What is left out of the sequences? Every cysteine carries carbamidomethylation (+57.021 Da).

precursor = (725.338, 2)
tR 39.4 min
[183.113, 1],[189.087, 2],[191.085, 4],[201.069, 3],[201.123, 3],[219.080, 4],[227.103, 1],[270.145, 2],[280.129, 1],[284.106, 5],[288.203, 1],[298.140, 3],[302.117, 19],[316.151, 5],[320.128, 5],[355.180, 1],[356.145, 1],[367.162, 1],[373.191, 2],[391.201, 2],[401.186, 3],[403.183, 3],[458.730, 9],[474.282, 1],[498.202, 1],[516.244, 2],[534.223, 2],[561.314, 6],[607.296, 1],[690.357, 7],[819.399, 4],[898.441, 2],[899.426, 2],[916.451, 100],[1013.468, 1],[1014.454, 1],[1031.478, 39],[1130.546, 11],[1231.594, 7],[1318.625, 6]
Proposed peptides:
  MSTVDPEESWLR (prob. 0.99)
Chemical formula: C62H96N16O22S
Calculated monoisotopic mass: 1448.6606 Da
Explained intensity: 94%
Bonds covered: 10 of 11
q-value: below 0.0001
Taxon: Chaetomium thermophilum
Precursor neutral mass: 1448.661 Da
Fragment annotation:
[183.113, 1] int TV-18,[189.087, 2] int ST,[191.085, 4] a2,[201.069, 3] b2-18,[201.123, 3] int TV,[219.080, 4] b2,[227.103, 1] int PE,[270.145, 2] none,[280.129, 1] none,[284.106, 5] none,[288.203, 1] y2,[298.140, 3] int TVD-18,[302.117, 19] b3-18,[316.151, 5] int TVD,[320.128, 5] b3,[355.180, 1] none,[356.145, 1] int PEE,[367.162, 1] none,[373.191, 2] none,[391.201, 2] none,[401.186, 3] b4-18,[403.183, 3] int STVD,[458.730, 9] y7^2+,[474.282, 1] y3,[498.202, 1] none,[516.244, 2] y8^2+,[534.223, 2] b5,[561.314, 6] y4,[607.296, 1] y10-18^2+,[690.357, 7] y5,[819.399, 4] y6,[898.441, 2] y7-18,[899.426, 2] y7-17,[916.451, 100] y7,[1013.468, 1] y8-18,[1014.454, 1] y8-17,[1031.478, 39] y8,[1130.546, 11] y9,[1231.594, 7] y10,[1318.625, 6] y11

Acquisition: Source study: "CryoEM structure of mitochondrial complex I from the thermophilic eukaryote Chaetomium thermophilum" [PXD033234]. The sample was taken from Thermochaetoides thermophila. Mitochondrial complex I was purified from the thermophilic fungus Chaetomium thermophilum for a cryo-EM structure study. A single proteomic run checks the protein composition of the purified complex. Conditions of this sample: material: purified mitochondrial complex I. The proteins had been digested by trypsin. The instrument in this experiment was Orbitrap Fusion Lumos; ions were fragmented by HCD.